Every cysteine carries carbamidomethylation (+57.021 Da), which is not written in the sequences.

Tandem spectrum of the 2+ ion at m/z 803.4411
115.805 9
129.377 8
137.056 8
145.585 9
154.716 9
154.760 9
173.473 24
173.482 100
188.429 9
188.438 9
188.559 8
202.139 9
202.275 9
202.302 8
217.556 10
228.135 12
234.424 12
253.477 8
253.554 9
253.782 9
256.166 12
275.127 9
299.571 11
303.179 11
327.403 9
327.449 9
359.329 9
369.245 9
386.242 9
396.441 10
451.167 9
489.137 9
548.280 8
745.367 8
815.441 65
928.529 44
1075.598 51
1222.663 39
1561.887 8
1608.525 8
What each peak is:
mz,ion
228.14,internal VGA
256.17,b3
303.18,y3
815.44,y8
928.53,y9
1075.60,y10
1222.66,y11
Best match: GVVQFFLGDQLVGAR, high, 90%
PTMs: none; Source protein: Hemolysin-type calcium-binding repeat protein (DVU_1012, Q72DB7); Precursor neutral mass: 1604.868 Da

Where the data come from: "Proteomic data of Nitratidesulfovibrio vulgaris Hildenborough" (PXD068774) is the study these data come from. Biological source: Nitratidesulfovibrio vulgaris str. Hildenborough. Experimental condition: strain: Hildenborough DSM 644; material: whole cell pellet; treatment: no sulfamethoxazole; dose: 0 µM; medium: hydrogen, acetate, sulfate; time: day 31, late stationary phase; extract: tryptic digest of crude extract. Protease used: trypsin. Setup: Orbitrap Fusion, HCD.